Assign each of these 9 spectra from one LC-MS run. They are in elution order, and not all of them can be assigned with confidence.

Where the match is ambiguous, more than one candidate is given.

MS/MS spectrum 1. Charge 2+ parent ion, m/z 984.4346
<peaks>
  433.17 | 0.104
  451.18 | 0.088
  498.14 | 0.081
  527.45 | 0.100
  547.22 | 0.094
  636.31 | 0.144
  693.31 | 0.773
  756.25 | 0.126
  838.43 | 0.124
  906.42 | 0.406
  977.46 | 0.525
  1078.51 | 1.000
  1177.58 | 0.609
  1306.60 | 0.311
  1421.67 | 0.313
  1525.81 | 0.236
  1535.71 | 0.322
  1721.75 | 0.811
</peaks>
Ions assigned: 433.17 = b4; 547.22 = b5; 693.31 = y8; 906.42 = y10; 977.46 = y11; 1078.51 = y12; 1177.58 = y13; 1421.67 = y15; 1535.71 = y16; 1721.75 = y18
Putative IDs: {"M(ox)VGENN(deam)EVTANVGGGSSSNK": "moderate", "M(ox)VGEN(deam)NEVTANVGGGSSSNK": "very low"}

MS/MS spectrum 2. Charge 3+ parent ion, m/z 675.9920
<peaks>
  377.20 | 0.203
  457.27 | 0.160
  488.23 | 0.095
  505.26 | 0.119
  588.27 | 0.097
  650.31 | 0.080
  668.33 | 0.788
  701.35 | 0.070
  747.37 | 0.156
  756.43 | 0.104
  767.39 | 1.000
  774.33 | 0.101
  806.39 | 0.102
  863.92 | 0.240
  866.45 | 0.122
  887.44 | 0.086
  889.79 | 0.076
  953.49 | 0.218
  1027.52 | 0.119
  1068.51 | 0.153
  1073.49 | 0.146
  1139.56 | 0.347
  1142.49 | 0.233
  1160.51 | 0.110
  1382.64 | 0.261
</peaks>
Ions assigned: 377.20 = y3; 488.23 = y4-NH3; 505.26 = y4; 650.31 = y5-H2O; 668.33 = y5; 747.37 = y13-NH3++; 767.39 = y6; 806.39 = y14++; 863.92 = y15++; 866.45 = y7; 953.49 = y8; 1068.51 = y9; 1073.49 = b10; 1139.56 = y10; 1142.49 = b11-H2O; 1160.51 = b11; 1382.64 = y12
Putative IDs: {"DAIDTKN(deam)QADSVVYQTEK": "high", "DAIDTKNQ(deam)ADSVVYQTEK": "very low"}
Matched intensity: 84% | Bonds covered: 11 of 17 | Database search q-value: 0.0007 | Order not shown by the fragments: D1-I3, T5-K6, N7-Q8, T16-K18

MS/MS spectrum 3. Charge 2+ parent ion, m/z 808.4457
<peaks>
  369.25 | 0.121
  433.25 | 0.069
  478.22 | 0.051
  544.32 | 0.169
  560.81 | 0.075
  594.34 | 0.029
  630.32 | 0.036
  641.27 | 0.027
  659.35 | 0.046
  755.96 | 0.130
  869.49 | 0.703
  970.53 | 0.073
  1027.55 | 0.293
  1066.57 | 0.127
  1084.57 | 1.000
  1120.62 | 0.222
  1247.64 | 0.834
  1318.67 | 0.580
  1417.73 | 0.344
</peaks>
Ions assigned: 369.25 = b4; 544.32 = y4; 659.35 = y5; 869.49 = y7; 970.53 = y8; 1027.55 = y9; 1066.57 = y10-H2O; 1084.57 = y10; 1247.64 = y11; 1318.67 = y12; 1417.73 = y13
Putative IDs: {"VVVAYGGTPIN(deam)QQLR": "very high"}
Matched intensity: 87% | Bonds covered: 9 of 14 | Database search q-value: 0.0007 | Order not shown by the fragments: P9-I10, Q12-R15

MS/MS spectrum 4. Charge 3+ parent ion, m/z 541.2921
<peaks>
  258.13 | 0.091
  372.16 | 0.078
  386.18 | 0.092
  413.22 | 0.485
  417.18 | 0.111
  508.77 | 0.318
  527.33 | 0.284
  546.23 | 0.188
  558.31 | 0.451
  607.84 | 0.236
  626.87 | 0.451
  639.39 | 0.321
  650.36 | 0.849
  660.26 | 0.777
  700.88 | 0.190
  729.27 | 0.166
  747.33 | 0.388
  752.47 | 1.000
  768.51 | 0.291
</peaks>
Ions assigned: 413.22 = y3; 417.18 = b3; 546.23 = b4; 639.39 = y5; 660.26 = b5; 752.47 = y6
Putative IDs: {"C(cam)E(me)LENPIILIHEK": "moderate", "C(cam)ELE(me)NPIILIHEK": "very low"}

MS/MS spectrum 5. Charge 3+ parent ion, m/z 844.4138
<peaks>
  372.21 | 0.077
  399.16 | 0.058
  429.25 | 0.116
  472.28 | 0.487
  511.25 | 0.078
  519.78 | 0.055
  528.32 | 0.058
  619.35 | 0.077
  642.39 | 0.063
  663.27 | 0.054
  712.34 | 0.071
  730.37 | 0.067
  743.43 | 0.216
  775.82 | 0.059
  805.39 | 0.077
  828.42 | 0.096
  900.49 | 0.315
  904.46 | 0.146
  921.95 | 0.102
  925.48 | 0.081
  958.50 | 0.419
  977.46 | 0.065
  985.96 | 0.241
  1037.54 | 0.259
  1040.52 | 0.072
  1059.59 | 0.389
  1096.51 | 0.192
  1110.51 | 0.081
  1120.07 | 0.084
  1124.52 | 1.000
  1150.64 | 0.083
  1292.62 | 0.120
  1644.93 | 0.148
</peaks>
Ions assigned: 429.25 = y5; 528.32 = y6; 730.37 = y8; 828.42 = y16++; 900.49 = y10; 977.46 = y18-NH3++; 985.96 = y18++; 1037.54 = y11; 1124.52 = y21++; 1150.64 = y12
Putative IDs: {"LGIGGYEWW(diox)SEALHGISDVGPGAK": "very low", "LGIGGYEW(diox)WSEALHGISDVGPGAK": "very low"}

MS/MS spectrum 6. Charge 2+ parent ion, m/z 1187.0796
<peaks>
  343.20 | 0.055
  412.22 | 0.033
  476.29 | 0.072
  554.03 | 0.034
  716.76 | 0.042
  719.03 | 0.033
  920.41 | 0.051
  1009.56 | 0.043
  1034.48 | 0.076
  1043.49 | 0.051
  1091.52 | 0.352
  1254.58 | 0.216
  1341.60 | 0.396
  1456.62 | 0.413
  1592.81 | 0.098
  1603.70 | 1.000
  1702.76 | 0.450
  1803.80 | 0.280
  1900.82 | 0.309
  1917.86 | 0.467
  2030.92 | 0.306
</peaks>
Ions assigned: 343.20 = b4; 476.29 = y4; 920.41 = y8-NH3; 1034.48 = y9; 1091.52 = y10; 1254.58 = y11; 1341.60 = y12; 1456.62 = y13; 1603.70 = y14; 1702.76 = y15; 1803.80 = y16; 1900.82 = y17-NH3; 1917.86 = y17; 2030.92 = y18
Putative IDs: {"GTAILNTVFDSYGPW(diox)AGDISTR": "moderate"}

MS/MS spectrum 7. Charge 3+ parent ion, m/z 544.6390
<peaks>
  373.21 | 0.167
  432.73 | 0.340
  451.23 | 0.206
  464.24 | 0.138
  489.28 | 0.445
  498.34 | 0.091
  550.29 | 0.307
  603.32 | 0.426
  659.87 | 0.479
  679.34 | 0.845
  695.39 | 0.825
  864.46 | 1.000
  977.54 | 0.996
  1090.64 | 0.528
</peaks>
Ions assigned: 432.73 = y6++; 451.23 = y3; 489.28 = y7++; 550.29 = y4; 659.87 = y10++; 679.34 = y5; 695.39 = y11++; 864.46 = y6; 977.54 = y7; 1090.64 = y8
Putative IDs: {"EIADILLK(cam)EVFER": "moderate"}

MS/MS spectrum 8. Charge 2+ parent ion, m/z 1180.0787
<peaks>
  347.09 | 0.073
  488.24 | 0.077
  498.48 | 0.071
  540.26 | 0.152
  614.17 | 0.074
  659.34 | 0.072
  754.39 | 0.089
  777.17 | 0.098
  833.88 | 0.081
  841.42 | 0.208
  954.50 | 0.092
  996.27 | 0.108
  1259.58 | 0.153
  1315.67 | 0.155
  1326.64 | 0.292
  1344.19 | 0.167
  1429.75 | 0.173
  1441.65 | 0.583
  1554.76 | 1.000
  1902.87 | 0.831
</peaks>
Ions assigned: 540.26 = y3; 659.34 = b6-H2O; 754.39 = y5; 841.42 = y6; 954.50 = y7; 1259.58 = b11-H2O; 1326.64 = y10; 1441.65 = y11; 1554.76 = y12; 1902.87 = y15
Putative IDs: {"LTELGYQLDDEQLSTIFW(diox)R": "low"}

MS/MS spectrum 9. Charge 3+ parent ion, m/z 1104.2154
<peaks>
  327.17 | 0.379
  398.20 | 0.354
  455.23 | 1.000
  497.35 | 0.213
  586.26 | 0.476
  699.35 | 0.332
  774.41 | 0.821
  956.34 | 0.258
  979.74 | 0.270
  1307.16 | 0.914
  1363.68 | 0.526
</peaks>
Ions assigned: 327.17 = b4; 398.20 = b5; 455.23 = b6; 586.26 = b7; 699.35 = b8; 774.41 = y8
Putative IDs: {"(fo)-LAGGAGMILANTAESGEELTADSHLVPATMVGAK": "low"}

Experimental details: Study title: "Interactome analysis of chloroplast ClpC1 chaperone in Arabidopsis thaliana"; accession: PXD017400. The origin of the sample is Arabidopsis thaliana. Sample details: material: rosette leaf, StrepTactin affinity eluate. The peptides result from digestion with trypsin. Instrument = Q Exactive.